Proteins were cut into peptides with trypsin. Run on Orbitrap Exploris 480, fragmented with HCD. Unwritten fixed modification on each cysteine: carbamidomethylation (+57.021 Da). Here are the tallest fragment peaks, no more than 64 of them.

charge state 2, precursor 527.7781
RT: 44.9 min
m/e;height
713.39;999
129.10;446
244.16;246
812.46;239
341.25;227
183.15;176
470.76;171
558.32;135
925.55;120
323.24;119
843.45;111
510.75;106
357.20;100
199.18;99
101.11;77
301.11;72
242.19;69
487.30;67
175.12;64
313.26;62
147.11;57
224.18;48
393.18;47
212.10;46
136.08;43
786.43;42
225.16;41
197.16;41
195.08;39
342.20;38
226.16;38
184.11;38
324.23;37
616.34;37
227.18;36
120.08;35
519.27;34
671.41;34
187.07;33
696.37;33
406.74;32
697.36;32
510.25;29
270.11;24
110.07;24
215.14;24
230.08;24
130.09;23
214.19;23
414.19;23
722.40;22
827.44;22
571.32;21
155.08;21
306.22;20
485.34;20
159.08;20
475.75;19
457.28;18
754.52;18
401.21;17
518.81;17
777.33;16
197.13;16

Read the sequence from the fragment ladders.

For precursor m/z 527.7781 and charge 2+: neutral mass 1053.542 Da.

Take water plus a proton (19.018) as the start and read the y series from the C-terminus:
y1 147.11: +128.09 = K
y2 244.16: +97.05 = P
y4 457.28: +213.12 = a gap that may be G + R, or N + V (this step gives no order)
y5 558.32: +101.04 = T
y6 671.41: +113.09 = L/I
y7 786.43: +115.02 = D
y8 843.45: +57.02 = G
Final y -> MH+: 211.10 = a gap that may be N + P (this step gives no order)

The steps fix <211.10>GDLT<213.12>PK, where a mass stands for residues that they leave open. L = Leu or Ile.

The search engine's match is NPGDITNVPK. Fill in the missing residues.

Gap 211.10 -> NP (211.096)
Gap 213.12 -> NV (213.111)
The peptide's calculated mass is 1053.545 Da.

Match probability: 0.99
Annotation: 129.10 y1-18, 244.16 y2, 470.76 y9^2+, 558.32 y5, 843.45 y8, 101.11 K immonium, 147.11 y1, 212.10 b2, 786.43 y7, 195.08 b2-17, 226.16 y2-18, 184.11 a2, 519.27 precursor-17^2+, 671.41 y6, 130.09 y1-17, 457.28 y4
Probably mixed in: KLVPEGIAAR (2+), giving 175.12 y1, 242.19 b2, 341.25 b3, 487.30 y5, 616.34 y6, 713.39 y7, 812.46 y8, 925.55 y9